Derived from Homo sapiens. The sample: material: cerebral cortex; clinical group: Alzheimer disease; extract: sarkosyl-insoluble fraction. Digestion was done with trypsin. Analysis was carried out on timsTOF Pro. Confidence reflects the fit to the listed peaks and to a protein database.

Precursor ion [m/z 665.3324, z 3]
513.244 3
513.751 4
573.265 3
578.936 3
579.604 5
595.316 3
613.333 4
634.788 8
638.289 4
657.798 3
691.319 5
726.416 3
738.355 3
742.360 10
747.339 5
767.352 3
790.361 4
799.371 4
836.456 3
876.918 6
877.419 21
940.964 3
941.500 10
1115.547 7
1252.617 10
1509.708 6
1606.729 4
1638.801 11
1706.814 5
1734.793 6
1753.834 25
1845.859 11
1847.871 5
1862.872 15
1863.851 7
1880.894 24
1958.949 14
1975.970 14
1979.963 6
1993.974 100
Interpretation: LQDKQEHC(pam)SQLESHLK
Confidence: 99%
Chemical formula: C83H136N26O29S
Theoretical neutral mass: 1992.9687 Da
Error: +3.3 ppm
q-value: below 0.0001
Order not shown by the fragments: D3-K4, S9-Q10, E12-S13
Identified fragments:
513.244 3 ?
513.751 4 ?
573.265 3 ?
578.936 3 ?
579.604 5 ?
595.316 3 b5-H2O
613.333 4 b5
634.788 8 b10^2
638.289 4 ?
657.798 3 ?
691.319 5 b11^2
726.416 3 y6
738.355 3 ?
742.360 10 b6
747.339 5 b12-NH3^2
767.352 3 ?
790.361 4 b13-H2O^2
799.371 4 b13^2
836.456 3 y7-H2O
876.918 6 y14^2
877.419 21 ?
940.964 3 y15^2
941.500 10 y8
1115.547 7 y9
1252.617 10 y10
1509.708 6 y12
1606.729 4 ?
1638.801 11 ?
1706.814 5 ?
1734.793 6 b14
1753.834 25 ?
1845.859 11 ?
1847.871 5 b15
1862.872 15 y15-H2O
1863.851 7 y15-NH3
1880.894 24 y15
1958.949 14 ?
1975.970 14 ?
1979.963 6 ?
1993.974 100 parent